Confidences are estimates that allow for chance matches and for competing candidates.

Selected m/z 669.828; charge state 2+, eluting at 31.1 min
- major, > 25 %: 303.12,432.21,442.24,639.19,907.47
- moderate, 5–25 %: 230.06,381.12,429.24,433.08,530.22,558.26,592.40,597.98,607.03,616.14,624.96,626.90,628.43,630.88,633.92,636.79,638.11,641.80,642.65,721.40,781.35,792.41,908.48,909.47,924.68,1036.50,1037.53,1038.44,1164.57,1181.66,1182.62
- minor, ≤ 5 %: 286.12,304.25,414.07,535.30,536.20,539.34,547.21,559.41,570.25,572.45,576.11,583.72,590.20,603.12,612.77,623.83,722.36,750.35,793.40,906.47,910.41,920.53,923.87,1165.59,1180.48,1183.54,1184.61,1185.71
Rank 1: [TMT6plex]-AQEYADEQR, firm, 99%
Molecular formula: C53[13C]4H88N15[15N]O21
Matched intensity: 41%
Backbone bonds with an ion: 8 of 8
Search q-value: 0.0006
Species: Pelagomonas calceolata
Neutral mass: 1337.641 Da
Interpreted peaks:
907.47  b6
303.12  y2
432.21  y3
1036.50  b7
908.48  b6+i
558.26  b3
1037.53  b7+i
781.35  y6
433.08  y3+i
721.40  b4
792.41  b5
1038.44  y8
429.24  b2
1164.57  b8
559.41  b3+i
793.40  b5+i
1165.59  b8+i
286.12  y2-NH3
547.21  y4
722.36  b4+i

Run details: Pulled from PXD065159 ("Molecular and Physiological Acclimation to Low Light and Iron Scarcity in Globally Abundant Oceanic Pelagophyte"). The sample derives from Pelagomonas calceolata. Recorded for this sample: strain: CCMP1756; material: cells; medium: Aquil synthetic seawater; mixed conditions: iron replete, deplete and resupply at high and low light, day and night, plus pooled reference; fraction: 4. Peptides were produced with trypsin as the protease. These are CID spectra acquired on LTQ Orbitrap Velos. The fragment scans are low resolution (about ±0.5 m/z).